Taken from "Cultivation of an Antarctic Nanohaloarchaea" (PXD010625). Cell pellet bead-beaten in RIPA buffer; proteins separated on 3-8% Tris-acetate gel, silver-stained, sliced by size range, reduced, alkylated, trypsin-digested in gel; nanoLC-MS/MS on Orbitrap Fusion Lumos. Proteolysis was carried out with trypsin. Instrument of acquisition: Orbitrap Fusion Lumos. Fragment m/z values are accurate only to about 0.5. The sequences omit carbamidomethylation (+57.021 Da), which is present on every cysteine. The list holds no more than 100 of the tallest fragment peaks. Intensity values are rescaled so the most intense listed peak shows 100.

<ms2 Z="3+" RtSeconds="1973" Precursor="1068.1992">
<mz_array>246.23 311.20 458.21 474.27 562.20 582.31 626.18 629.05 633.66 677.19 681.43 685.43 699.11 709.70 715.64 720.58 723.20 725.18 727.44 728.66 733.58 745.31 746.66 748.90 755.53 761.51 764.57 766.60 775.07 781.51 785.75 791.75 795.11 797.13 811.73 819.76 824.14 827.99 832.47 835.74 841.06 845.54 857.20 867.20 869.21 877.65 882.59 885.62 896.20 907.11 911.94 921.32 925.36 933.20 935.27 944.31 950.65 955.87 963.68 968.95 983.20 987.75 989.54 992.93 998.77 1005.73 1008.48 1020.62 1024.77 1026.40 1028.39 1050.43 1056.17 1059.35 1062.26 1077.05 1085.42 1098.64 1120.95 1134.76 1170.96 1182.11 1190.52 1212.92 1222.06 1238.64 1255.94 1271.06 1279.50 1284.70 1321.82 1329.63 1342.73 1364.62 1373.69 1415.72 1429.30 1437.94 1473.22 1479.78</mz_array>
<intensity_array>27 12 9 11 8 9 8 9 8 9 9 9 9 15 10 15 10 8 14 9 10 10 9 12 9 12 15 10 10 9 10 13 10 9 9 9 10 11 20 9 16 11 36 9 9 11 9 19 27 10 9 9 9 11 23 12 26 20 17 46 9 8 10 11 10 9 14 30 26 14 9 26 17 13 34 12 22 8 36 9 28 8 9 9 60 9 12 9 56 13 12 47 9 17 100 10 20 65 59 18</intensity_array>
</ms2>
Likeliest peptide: SK(+42.01)AESTDTTAENGVIQSVSGPVVSARDLDAR 75%; alternatively (+42.01)-SKAESTDTTAENGVIQSVSGPVVSARDLDAR 25%
The site of the modification is ambiguous.
Neutral mass: 3201.576 Da
Ions assigned (top candidate): 246.23 is y2+; 474.27 is y4+; 745.31 is y6+; 1342.73 is y13+; 885.62 is y17++; 935.27 is y18++; 963.68 is y19++; 1020.62 is y20++; 1120.95 is y22++; 1222.06 is y24++; 1279.50 is y25++; 1329.63 is y26++; 1437.94 is y28++; 1473.22 is y29++; 458.21 is b4+; 582.31 is b11++; 1238.64 is y12-NH3+; 311.20 is b3-H2O+; 1415.72 is b14-H2O+; 1062.26 is p-H2O+++